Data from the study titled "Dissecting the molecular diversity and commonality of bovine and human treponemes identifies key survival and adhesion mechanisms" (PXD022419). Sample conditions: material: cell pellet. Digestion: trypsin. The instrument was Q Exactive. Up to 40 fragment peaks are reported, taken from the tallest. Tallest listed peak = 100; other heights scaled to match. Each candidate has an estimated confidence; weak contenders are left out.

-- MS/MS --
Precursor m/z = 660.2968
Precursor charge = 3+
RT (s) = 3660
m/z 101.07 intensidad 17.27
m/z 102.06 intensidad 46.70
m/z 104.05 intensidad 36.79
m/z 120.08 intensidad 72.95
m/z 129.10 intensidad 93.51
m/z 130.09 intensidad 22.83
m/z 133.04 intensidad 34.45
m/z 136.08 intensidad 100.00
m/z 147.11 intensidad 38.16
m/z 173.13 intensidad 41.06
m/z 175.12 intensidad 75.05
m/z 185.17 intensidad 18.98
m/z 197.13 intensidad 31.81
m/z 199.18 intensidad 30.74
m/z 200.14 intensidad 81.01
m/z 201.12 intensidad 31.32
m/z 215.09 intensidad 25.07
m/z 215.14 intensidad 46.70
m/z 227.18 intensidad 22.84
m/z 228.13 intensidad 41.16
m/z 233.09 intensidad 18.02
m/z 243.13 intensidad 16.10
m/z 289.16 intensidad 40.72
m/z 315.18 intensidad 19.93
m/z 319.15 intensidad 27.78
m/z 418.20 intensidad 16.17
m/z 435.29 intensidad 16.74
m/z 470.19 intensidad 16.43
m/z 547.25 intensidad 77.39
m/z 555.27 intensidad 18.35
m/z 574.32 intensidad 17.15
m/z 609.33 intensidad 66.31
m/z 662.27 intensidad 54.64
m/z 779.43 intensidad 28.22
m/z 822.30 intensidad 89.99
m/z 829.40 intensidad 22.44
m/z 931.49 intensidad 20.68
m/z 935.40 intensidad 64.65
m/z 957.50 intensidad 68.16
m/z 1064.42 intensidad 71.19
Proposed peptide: NSDGIDSLIEIC(cam)DEENR (firm)
Calculated mass: 1977.8586 Da | Cleavages seen: 8 of 16 | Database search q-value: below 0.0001 | Measured neutral mass: 1977.869 Da
Fragment matches: 102.06 Imm-E; 133.04 Imm-C(cam); 175.12 y1; 289.16 y2; 418.20 y3; 470.19 b5-NH3; 547.25 y4; 662.27 y5; 822.30 y6; 935.40 y7; 1064.42 y8